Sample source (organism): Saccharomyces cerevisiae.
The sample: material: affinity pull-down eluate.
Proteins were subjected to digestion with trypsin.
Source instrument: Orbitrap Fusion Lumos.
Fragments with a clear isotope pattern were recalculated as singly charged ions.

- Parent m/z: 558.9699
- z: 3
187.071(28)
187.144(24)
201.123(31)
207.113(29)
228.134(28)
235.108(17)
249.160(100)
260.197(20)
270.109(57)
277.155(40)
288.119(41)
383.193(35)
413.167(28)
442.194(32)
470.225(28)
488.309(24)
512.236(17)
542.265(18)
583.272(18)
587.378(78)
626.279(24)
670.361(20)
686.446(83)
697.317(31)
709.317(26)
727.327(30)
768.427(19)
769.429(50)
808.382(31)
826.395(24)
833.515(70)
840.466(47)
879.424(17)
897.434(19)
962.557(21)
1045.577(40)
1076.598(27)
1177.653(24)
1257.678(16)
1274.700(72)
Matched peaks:
260.20 y(2)
187.14 y(3)²⁺
488.31 y(4)
587.38 y(5)
686.45 y(6)
833.52 y(7)
962.56 y(8)
1076.60 y(9)
1177.65 y(10)
1274.70 y(11)
187.07 b(2)
288.12 b(3)
1257.68 y(11)-NH3
270.11 b(3)-H2O
383.19 b(4)-H2O
442.19 int. PTNE
Plausible peptides:
1) DATIPTNEFVVDIIK (confidence 99%)
PTMs: none
Share of listed intensity explained: 47%
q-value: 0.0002
From protein: Vacuolar protein sorting-associated protein 1 (VPS1, P21576)